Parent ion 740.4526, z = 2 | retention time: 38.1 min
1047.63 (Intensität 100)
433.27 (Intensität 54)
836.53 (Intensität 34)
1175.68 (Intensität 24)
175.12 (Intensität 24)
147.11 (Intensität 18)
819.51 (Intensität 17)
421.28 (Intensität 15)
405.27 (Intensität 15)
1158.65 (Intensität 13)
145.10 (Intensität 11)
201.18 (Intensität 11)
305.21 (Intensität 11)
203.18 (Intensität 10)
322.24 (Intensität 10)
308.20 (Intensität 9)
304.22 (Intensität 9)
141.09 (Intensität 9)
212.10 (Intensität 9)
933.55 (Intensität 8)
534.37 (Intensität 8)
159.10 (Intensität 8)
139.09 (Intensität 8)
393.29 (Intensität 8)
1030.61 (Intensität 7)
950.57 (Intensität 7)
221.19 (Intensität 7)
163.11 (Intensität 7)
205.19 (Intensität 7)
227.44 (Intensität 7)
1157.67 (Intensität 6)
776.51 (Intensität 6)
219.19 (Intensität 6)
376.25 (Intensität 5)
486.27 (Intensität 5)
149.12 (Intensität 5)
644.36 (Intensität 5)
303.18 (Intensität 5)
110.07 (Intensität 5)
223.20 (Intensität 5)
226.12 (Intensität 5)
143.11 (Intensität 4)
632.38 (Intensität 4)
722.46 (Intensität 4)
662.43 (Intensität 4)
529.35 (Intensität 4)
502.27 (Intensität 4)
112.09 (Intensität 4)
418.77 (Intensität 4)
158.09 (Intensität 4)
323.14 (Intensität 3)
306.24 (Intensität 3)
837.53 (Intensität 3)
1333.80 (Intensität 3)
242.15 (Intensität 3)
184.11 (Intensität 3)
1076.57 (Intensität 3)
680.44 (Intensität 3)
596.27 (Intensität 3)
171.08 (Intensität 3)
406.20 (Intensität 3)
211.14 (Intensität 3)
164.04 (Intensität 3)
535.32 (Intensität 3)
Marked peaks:
175.12	y1 +R
303.18	y2 +Q
529.35	y4 +IL
836.53	y7 +PPL
418.77	y7^2+
950.57	y8 +N
1047.63	y9 +P
433.27	b1 +[+304.2054]-Q
644.36	b3 +PN
158.09	y1-NH3
722.46	y6-NH3
819.51	y7-NH3
1030.61	y9-NH3
933.55	b6-H2O
405.27	a1
184.11	internal PN-CO
211.14	internal PL
212.10	internal PN
242.15	internal LQ
308.20	internal PPL
421.28	internal PPLI
534.37	internal PPLIL
632.38	internal PNPPLI
112.09	imm(R-NH3)
Top candidate: [+304.2054]-QPNPPLILQR - very high
Formula: C60[13C]7H114N19[15N]O17; Calculated monoisotopic mass: 1478.8876 Da; Precursor error: +2.1 ppm; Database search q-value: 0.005; Order not shown by the fragments: P4-L6

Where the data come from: The sample comes from Capra hircus. Sample details: strain: Anhui white goat; material: ovary; itraq mix: prepubertal and pubertal ovaries. The digestion used trypsin. Run on Q Exactive HF.